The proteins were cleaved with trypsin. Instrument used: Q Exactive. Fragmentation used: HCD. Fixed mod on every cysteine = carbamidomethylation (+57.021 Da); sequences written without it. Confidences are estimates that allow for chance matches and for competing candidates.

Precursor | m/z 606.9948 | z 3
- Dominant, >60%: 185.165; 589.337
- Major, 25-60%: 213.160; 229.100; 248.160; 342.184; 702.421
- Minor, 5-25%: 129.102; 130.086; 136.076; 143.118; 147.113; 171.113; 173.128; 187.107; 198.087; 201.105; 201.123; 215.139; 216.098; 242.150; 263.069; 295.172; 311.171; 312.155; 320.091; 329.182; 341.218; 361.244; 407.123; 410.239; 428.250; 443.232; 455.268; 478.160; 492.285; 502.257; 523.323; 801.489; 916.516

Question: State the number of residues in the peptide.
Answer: Peptide length = 17 residues.

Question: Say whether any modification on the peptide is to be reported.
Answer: Yes, it bears oxidation on M9.

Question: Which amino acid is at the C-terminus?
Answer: Lysine (K).

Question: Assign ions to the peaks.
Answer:
m/z 147.113: y(1) +K
m/z 248.160: y(2) +T
m/z 361.244: y(3) +I
m/z 492.285: y(4) +M
m/z 589.337: y(5) +P
m/z 295.172: y(5)^2
m/z 702.421: y(6) +L
m/z 801.489: y(7) +V
m/z 916.516: y(8) +D
m/z 213.160: b(2) +VI
m/z 341.218: b(3) +Q
m/z 428.250: b(4) +S
m/z 129.102: y(1)-H2O
m/z 130.086: y(1)-NH3
m/z 410.239: b(4)-H2O
m/z 523.323: b(5)-H2O
m/z 185.165: a(2)
m/z 173.128: int. SI-CO
m/z 198.087: int. QS-H2O
m/z 201.105: int. PM-CO
m/z 201.123: int. SI
m/z 215.139: int. IT
m/z 216.098: int. QS
m/z 229.100: int. PM
m/z 242.150: int. IQ
m/z 263.069: int. M(ox)D
m/z 311.171: int. IQS-H2O
m/z 320.091: int. GM(ox)D
m/z 329.182: int. IQS
m/z 342.184: int. LPM
m/z 407.123: int. SGM(ox)D
m/z 443.232: int. PMIT
m/z 455.268: int. LPMI

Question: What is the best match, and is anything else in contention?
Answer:
1) VIQSIASGM(ox)DVLPMITK: secure, 99%

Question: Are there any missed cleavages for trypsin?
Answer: None.